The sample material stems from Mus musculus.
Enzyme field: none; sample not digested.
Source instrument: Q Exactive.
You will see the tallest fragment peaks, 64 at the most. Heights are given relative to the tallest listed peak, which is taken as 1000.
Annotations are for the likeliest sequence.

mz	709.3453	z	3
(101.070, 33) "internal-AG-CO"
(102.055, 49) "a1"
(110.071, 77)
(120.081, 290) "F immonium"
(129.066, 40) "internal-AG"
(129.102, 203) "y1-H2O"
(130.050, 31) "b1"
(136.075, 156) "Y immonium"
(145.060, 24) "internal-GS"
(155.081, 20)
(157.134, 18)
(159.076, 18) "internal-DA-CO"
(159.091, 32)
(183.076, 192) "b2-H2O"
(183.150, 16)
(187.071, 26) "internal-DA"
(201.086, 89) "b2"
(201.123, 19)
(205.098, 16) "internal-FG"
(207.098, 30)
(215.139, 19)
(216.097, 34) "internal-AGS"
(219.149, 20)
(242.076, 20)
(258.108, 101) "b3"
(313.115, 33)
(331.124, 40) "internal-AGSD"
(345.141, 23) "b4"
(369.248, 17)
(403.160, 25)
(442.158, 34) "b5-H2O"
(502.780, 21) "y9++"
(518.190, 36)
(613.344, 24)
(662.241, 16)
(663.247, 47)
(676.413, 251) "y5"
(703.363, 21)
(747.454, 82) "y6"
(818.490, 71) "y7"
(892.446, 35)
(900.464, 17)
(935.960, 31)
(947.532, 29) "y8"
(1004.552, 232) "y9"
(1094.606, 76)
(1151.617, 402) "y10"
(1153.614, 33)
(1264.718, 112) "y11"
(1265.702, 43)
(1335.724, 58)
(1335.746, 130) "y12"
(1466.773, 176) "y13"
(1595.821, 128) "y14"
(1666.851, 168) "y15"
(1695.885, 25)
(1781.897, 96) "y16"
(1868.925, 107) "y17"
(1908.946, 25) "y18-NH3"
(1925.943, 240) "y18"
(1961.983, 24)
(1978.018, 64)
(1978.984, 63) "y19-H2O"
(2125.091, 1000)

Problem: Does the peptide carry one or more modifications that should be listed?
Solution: Yes. Reportable: acetylation on the N-terminus.

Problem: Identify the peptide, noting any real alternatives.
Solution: [Acetyl]-SAGSDAEMAIFGEAAPYLRK (prob. 99%)

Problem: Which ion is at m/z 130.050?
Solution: The ion observed at m/z 130.050 is b1. It represents the first residue (S), charge 1+.

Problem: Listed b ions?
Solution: b1, b2, b3 and b4.